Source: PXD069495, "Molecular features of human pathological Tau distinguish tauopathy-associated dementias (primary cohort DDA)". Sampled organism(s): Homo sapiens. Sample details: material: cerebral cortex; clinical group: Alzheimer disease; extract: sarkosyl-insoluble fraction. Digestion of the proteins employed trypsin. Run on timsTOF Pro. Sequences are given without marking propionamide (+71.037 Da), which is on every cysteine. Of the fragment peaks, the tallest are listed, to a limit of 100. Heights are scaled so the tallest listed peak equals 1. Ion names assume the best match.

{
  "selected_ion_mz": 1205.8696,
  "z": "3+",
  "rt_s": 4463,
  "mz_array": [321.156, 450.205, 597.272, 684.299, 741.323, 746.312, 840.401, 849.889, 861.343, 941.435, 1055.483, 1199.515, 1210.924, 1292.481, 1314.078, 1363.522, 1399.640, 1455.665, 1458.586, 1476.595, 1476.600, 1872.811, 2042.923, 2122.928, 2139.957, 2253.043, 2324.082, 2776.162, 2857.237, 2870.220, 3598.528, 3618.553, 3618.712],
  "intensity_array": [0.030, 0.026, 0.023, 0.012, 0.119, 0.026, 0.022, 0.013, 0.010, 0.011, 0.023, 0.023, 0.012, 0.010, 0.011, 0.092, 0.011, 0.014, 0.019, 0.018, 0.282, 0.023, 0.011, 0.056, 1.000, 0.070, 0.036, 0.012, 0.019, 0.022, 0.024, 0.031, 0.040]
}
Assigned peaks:
mz,ion
321.156,y2
450.205,y3
597.272,y4
684.299,y5
741.323,y6
746.312,b7
840.401,y7
849.889,y15++
861.343,b8
941.435,y8
1055.483,y9
1292.481,b11
1363.522,b12
1458.586,b13-H2O
1476.600,b13
1872.811,y16
2042.923,y18
2122.928,y19-NH3
2139.957,y19
2253.043,y20
2324.082,y21
2776.162,b25
2857.237,b26-H2O
2870.220,y25
Proposed peptide: TGACQDVDECQAIPGLCQGGNCINTVGSFECK, 99%
Modifications: only the fixed ones
Chemical formula: C146H235N43O54S5
Precursor error: +8.3 ppm
Intensity explained: 91%
Protein match: Fibrillin-1 (FBN1, P35555)
Position in protein: 241-272
Taxon: Homo sapiens
Precursor neutral mass: 3614.587 Da